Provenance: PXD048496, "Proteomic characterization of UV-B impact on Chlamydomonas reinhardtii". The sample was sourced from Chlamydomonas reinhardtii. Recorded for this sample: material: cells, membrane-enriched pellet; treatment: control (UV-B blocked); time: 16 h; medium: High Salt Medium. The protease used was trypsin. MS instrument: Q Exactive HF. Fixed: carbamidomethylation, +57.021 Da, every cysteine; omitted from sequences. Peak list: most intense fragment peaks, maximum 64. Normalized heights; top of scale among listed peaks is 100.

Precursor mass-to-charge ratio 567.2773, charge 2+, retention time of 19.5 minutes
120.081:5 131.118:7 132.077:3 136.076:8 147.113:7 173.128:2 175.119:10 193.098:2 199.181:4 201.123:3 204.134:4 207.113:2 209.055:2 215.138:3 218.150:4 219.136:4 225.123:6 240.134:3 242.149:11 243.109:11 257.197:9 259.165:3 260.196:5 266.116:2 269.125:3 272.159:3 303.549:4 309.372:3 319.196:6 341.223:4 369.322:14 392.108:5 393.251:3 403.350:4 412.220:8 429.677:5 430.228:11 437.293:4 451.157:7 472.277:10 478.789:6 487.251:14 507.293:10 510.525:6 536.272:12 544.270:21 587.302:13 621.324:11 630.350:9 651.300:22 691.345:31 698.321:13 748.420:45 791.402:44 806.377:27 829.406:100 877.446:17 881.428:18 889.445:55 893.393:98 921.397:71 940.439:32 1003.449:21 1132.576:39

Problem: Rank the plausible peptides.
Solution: VLDDFGGPEGK
Conf.: 99%
Other possibilities: -

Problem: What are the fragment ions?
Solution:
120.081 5 immonium F
131.118 7 none
132.077 3 none
136.076 8 none
147.113 7 y1
173.128 2 none
175.119 10 none
193.098 2 none
199.181 4 none
201.123 3 none
204.134 4 y2
207.113 2 none
209.055 2 none
215.138 3 none
218.150 4 none
219.136 4 none
225.123 6 none
240.134 3 none
242.149 11 none
243.109 11 none
257.197 9 none
259.165 3 none
260.196 5 none
266.116 2 none
269.125 3 none
272.159 3 none
303.549 4 none
309.372 3 none
319.196 6 none
341.223 4 none
369.322 14 none
392.108 5 none
393.251 3 none
403.350 4 none
412.220 8 y4-H2O
429.677 5 none
430.228 11 y4
437.293 4 none
451.157 7 none
472.277 10 none
478.789 6 none
487.251 14 y5
507.293 10 none
510.525 6 none
536.272 12 none
544.270 21 y6
587.302 13 none
621.324 11 none
630.350 9 none
651.300 22 none
691.345 31 y7
698.321 13 none
748.420 45 none
791.402 44 none
806.377 27 y8
829.406 100 none
877.446 17 none
881.428 18 none
889.445 55 none
893.393 98 none
921.397 71 y9
940.439 32 none
1003.449 21 none
1132.576 39 none

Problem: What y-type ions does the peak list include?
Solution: y1, y2, y4, y5, y6, y7, y8 and y9.